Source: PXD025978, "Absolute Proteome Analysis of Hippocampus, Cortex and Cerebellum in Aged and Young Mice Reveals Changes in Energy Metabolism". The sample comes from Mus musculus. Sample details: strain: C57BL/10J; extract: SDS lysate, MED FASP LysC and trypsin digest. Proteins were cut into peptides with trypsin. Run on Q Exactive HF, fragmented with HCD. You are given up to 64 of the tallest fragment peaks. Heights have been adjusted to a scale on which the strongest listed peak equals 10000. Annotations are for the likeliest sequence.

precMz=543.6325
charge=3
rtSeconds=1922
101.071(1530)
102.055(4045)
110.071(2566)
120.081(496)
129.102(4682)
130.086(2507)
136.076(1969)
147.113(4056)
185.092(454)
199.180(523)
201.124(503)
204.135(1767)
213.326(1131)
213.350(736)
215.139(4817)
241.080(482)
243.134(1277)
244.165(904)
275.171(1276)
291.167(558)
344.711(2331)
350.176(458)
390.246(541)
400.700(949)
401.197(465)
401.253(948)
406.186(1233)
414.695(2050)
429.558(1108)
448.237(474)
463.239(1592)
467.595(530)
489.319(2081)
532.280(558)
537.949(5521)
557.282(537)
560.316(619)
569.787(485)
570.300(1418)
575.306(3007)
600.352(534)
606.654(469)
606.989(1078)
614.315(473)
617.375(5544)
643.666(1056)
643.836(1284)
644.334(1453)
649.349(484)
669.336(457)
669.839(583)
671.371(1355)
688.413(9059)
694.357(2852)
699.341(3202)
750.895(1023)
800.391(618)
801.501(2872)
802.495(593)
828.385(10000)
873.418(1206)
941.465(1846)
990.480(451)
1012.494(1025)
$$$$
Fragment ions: 147.113 -> y(1), 390.246 -> y(3), 489.319 -> y(4), 617.375 -> y(5), 688.413 -> y(6), 344.711 -> y(6)²⁺, 801.501 -> y(7), 401.253 -> y(7)²⁺, 467.595 -> y(12)³⁺, 570.300 -> b(5), 699.341 -> b(6), 350.176 -> b(6)²⁺, 828.385 -> b(7), 414.695 -> b(7)²⁺, 941.465 -> b(8), 1012.494 -> b(9), 129.102 -> y(1)-H2O, 130.086 -> y(1)-NH3, 600.352 -> y(5)-NH3, 671.371 -> y(6)-NH3, 614.315 -> y(11)-NH3²⁺, 406.186 -> b(7)-NH3²⁺, 201.124 -> a(2), 800.391 -> a(7), 537.949 -> precursor-NH3³⁺, 215.139 -> int EI-CO, 243.134 -> int EI, 101.071 -> imm(Q), 102.055 -> imm(E)
Possible sequences:
- LDRANEEIAQVRSK	0.99
Monoisotopic mass: 1627.8642 Da
Error: +7.0 ppm
Explained intensity: 68%
Bond coverage: 9 of 13
Protein match: Transforming acidic coiled-coil-containing protein 1 (Tacc1, Q6Y685)
Order not shown by the fragments: L1-D2, R3-N5, R12-S13